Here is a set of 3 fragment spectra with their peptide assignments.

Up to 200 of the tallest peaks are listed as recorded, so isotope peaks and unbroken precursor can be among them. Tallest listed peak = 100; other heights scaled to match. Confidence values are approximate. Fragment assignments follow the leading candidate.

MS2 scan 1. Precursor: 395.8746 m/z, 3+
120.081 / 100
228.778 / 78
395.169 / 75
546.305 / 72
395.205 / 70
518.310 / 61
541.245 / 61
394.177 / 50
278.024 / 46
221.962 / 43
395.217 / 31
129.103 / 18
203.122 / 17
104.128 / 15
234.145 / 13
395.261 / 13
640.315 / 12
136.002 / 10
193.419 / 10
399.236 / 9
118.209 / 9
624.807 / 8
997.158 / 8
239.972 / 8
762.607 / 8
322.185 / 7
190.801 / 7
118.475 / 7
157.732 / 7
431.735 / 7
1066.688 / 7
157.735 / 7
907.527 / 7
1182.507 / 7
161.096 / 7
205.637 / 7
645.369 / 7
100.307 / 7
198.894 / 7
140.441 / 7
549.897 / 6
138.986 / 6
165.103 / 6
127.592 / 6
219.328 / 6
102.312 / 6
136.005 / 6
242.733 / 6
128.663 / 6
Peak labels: 234.145 = y2; 394.177 = y3; 541.245 = y4; 640.315 = y5; 399.236 = b3; 546.305 = b4; 645.369 = b5; 129.103 = y1-H2O; 518.310 = a4; 120.081 = imm(F)
Best match: LREFVFC(cam)SK, confident, 99%
Intensity explained: 40% | Protein: Large ribosomal subunit protein bL35m (Mrpl35, Q9CQL6)

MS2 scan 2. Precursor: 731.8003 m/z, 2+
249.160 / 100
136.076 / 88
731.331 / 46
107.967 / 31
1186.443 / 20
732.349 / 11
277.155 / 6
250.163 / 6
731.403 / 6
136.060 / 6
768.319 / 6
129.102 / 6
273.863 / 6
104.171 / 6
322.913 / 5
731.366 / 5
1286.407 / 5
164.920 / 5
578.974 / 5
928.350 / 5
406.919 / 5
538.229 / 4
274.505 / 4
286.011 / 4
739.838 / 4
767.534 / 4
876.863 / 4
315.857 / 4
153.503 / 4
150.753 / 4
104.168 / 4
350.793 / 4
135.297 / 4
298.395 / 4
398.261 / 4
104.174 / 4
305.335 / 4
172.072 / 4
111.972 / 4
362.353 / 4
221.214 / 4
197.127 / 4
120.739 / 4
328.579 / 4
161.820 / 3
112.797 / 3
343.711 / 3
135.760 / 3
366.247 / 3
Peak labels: 538.229 = y5; 768.319 = y7; 928.350 = y8; 1186.443 = y11; 277.155 = b2; 129.102 = y1-H2O; 249.160 = a2; 172.072 = NG internal; 136.076 = imm(Y); 250.163 = a2 M+1
Best match: YINGSC(cam)TEGSSC(cam)K, probable, 90%
Intensity explained: 51% | Protein: C3H1-type domain-containing protein (Zc3h7a, Q3UBH9)

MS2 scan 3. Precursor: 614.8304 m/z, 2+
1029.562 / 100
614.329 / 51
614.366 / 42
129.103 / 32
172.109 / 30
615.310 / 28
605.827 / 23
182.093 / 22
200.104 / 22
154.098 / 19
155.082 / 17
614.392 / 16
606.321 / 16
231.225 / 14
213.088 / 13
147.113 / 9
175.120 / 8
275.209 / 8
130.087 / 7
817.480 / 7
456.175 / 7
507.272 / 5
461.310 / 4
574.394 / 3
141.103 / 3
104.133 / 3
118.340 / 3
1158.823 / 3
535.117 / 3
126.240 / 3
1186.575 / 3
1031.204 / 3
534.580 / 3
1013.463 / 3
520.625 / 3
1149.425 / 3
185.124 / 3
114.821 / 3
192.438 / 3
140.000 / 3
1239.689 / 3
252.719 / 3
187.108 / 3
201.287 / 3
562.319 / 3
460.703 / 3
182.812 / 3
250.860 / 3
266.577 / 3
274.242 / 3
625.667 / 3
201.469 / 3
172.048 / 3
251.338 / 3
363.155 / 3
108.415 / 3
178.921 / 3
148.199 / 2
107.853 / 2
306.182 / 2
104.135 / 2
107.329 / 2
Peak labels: 147.113 = y1; 275.209 = y2; 461.310 = y4; 574.394 = y5; 817.480 = y7; 1029.562 = y9; 200.104 = b2; 129.103 = y1-H2O; 130.087 = y1-NH3; 182.093 = b2-H2O; 172.109 = a2; 605.827 = precursor-H2O 2+; 606.321 = precursor-NH3 2+; 187.108 = SV internal; 213.088 = PD internal; 456.175 = PDNE internal
Best match: QAPDNEISVKK, confident, 99%
Intensity explained: 50% | Protein: Cell growth-regulating nucleolar protein (Lyar, Q08288)

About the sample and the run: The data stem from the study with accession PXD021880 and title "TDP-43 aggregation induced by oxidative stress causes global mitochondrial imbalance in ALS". Organism(s): Mus musculus. Proteins were digested with trypsin. The instrument was Q Exactive HF. Multiply charged fragments may be listed at their singly charged m/z, since the data were charge-deconvoluted.